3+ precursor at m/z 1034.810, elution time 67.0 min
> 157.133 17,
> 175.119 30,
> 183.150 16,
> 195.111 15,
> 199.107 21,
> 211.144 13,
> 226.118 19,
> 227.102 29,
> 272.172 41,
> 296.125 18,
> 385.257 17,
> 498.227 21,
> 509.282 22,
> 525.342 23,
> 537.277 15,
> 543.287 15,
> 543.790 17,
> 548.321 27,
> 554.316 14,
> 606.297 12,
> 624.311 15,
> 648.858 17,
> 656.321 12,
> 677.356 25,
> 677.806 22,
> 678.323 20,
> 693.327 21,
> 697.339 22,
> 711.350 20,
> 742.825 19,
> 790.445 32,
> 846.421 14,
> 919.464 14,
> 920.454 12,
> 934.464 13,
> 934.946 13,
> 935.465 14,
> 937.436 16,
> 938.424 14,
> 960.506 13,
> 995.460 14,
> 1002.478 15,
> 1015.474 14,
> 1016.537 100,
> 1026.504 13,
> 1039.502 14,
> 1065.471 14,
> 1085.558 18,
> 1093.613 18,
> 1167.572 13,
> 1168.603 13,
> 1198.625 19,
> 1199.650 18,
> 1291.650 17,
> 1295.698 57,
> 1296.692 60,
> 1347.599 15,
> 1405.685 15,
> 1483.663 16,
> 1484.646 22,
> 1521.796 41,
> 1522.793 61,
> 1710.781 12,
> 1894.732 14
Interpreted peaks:
mz,ion
175.119,y1 +R
272.172,y2 +P
385.257,y3 +I
548.321,y4 +Y
677.356,y5 +E
790.445,y6 +L
1016.537,y8 +PE
697.339,y11(2+) +PLS[Phospho]
537.277,b5
624.311,b6 +S
711.350,b7 +S
937.436,b9 +PE
677.806,b12(2+) +C[Carbamidomethyl]KE
1483.663,b13 +E
1085.558,y9-H3PO4
543.287,y9-H3PO4(2+)
1198.625,y10-H3PO4
1295.698,y11-H3PO4
1521.796,y13-H3PO4
606.297,b6-H2O
693.327,b7-H2O
157.133,a2
509.282,a5
183.150,int PL-CO
199.107,int PE-CO
211.144,int PL
227.102,int PE
543.790,y9-H3PO4(2+) M+1
1296.692,y11-H3PO4 M+1
1522.793,y13-H3PO4 M+1
Candidate peptides: {"ALQSHSSPEC[Carbamidomethyl]KEEPEPLS[Phospho]PELEYIPR": "99%"}
PTMs: carbamidomethylation on C10 and phosphorylation on S18; Formula: C131H205N34O49PS; Calculated monoisotopic mass: 3101.4053 Da; Share of listed intensity explained: 61%; Bond coverage: 14 of 25; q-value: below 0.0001; Observed mass: 3101.408 Da; Residues the ladder does not order: A1-H5, P8-E9, C10-E12, P14-E15, P16-S18, P19-E20

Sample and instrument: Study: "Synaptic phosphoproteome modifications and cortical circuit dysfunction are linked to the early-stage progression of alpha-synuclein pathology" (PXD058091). The biological source of the sample is Mus musculus. Sample details: strain: C57; material: sensorimotor cortex homogenate; treatment: alpha-synuclein preformed fibrils; time: 3 months post-injection; extract: phosphopeptide enrichment (PolyMAC). Digest: trypsin. The fragmentation method was HCD, and the measurements were made on Orbitrap Fusion Lumos.